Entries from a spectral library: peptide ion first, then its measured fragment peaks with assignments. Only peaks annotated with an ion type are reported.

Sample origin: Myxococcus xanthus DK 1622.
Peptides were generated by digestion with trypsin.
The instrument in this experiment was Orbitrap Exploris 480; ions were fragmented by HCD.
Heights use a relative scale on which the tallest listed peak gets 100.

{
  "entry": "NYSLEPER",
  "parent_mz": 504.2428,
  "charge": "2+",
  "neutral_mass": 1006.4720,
  "msms": [[250.119,69,"a2"],[261.088,8,"b2-17"],[278.114,19,"b2"],[304.163,11,"y2"],[347.137,9,"b3-18"],[401.215,35,"y3"],[530.256,17,"y4"],[643.342,28,"y5"],[730.373,100,"y6"]]
}
Est. probability: 99%

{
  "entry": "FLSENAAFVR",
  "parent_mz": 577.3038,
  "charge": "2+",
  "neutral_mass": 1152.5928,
  "msms": [[261.160,17,"b2"],[274.188,2,"y2"],[330.181,2,"b3-18"],[331.125,2,"int. SEN"],[348.192,3,"b3"],[402.163,1,"int. SENA"],[421.257,5,"y3"],[438.222,2,"y8-18^2"],[447.231,1,"y8^2"],[459.223,1,"b4-18"],[492.294,11,"y4"],[494.766,2,"y9-18^2"],[503.770,1,"y9^2"],[563.331,8,"y5"],[568.303,2,"parent-18^2"],[660.351,1,"y6-17"],[677.374,20,"y6"],[788.405,1,"y7-18"],[806.417,13,"y7"],[875.439,4,"y8-18"],[876.426,4,"y8-17"],[893.449,100,"y8"],[1006.532,8,"y9"]]
}
Est. probability: 99%

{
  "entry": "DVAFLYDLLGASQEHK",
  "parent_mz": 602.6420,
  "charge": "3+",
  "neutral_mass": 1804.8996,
  "msms": [[286.138,19,"b3"],[332.197,12,"int. AFL"],[392.181,22,"int. LYD"],[628.301,16,"y5"],[630.815,12,"y11^2"],[687.359,23,"y12^2"],[738.362,10,"y7-18"],[756.372,100,"y7"],[760.889,12,"y13^2"],[796.399,17,"y14^2"],[869.444,37,"y8"],[982.536,15,"y9"],[1097.555,18,"y10"],[1107.584,19,"b10"],[1260.628,21,"y11"]]
}
Est. probability: 99%